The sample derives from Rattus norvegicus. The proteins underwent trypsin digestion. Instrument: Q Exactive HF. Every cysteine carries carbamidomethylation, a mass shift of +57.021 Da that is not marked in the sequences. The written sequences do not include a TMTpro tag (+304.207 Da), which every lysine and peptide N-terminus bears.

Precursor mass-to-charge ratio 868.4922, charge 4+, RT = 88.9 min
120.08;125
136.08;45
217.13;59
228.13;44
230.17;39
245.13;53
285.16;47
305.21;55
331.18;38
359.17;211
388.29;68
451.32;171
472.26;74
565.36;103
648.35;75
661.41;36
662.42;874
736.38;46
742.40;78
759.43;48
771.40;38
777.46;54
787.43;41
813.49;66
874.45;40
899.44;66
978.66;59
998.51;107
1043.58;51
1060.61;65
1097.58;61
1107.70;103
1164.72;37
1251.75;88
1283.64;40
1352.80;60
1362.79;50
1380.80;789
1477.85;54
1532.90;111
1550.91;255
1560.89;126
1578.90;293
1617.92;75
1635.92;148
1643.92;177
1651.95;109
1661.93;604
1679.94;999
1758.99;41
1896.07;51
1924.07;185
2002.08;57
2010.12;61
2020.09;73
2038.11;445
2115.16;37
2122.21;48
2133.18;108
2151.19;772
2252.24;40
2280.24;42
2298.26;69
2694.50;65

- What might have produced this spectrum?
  {"QKIEGSEPTTPFNLFIGNLNPNK": 0.99}

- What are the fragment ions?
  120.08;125 immonium F
136.08;45 ?
217.13;59 internal PF-CO
228.13;44 internal NL
230.17;39 ?
245.13;53 internal PF
285.16;47 internal IGN
305.21;55 tag ion
331.18;38 ?
359.17;211 internal PFN
388.29;68 ?
451.32;171 y(1)
472.26;74 internal PFNL
565.36;103 y(2)
648.35;75 ?
661.41;36 ?
662.42;874 y(3)
736.38;46 ?
742.40;78 ?
759.43;48 y(4)-NH3
771.40;38 ?
777.46;54 ?
787.43;41 ?
813.49;66 ?
874.45;40 ?
899.44;66 ?
978.66;59 b(3)
998.51;107 ?
1043.58;51 y(7)-NH3
1060.61;65 y(7)
1097.58;61 ?
1107.70;103 b(4)
1164.72;37 b(5)
1251.75;88 b(6)
1283.64;40 ?
1352.80;60 a(7)
1362.79;50 b(7)-H2O
1380.80;789 b(7)
1477.85;54 b(8)
1532.90;111 ?
1550.91;255 a(9)
1560.89;126 b(9)-H2O
1578.90;293 b(9)
1617.92;75 ?
1635.92;148 ?
1643.92;177 ?
1651.95;109 a(10)
1661.93;604 b(10)-H2O
1679.94;999 b(10)
1758.99;41 b(11)-H2O
1896.07;51 a(12)
1924.07;185 b(12)
2002.08;57 ?
2010.12;61 a(13)
2020.09;73 b(13)-H2O
2038.11;445 b(13)
2115.16;37 ?
2122.21;48 ?
2133.18;108 b(14)-H2O
2151.19;772 b(14)
2252.24;40 ?
2280.24;42 b(15)-H2O
2298.26;69 b(15)
2694.50;65 ?